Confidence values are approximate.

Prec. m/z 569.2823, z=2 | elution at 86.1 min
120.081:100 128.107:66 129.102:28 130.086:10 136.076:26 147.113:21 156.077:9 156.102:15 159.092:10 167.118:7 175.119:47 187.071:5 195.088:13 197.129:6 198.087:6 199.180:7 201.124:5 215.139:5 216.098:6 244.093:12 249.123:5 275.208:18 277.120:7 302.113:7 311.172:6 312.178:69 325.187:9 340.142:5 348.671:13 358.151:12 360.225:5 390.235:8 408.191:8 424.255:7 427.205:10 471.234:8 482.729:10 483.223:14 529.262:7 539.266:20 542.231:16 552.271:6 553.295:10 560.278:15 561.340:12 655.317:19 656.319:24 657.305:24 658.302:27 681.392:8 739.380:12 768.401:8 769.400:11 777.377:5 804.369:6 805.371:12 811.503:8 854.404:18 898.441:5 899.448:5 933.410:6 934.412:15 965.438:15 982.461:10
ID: [Acetyl]-IQDWYDKK
Probability correct: 90%
Molecular formula: C53H76N12O16 | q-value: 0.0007 | Protein match: Keratin, type I cytoskeletal 9 (KRT9, P35527) | Species: Homo sapiens | Order not shown by the fragments: none
Ion assignments: 128.11 [a1] | 129.10 [y1-H2O] | 136.08 [immonium Y] | 147.11 [y1] | 275.21 [y2] | 854.40 [y6] | 156.10 [b1] | 560.28 [p-H2O++] | 965.44 [y7-NH3] | 483.22 [y7-NH3++] | 739.38 [y5] | 130.09 [y1-NH3] | 159.09 [immonium W] | 982.46 [y7] | 482.73 [y7-H2O++] | 553.30 [y4] | 390.24 [y3]

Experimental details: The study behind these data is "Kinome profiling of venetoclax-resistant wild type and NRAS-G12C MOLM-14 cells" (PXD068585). Sample: Homo sapiens. Sample conditions: strain: MOLM-14; material: cells; genotype: NRAS G12C; extract: multiplexed kinase inhibitor bead enrichment. The peptides result from digestion with trypsin. Instrument used: Q Exactive HF. Fragmentation used: HCD.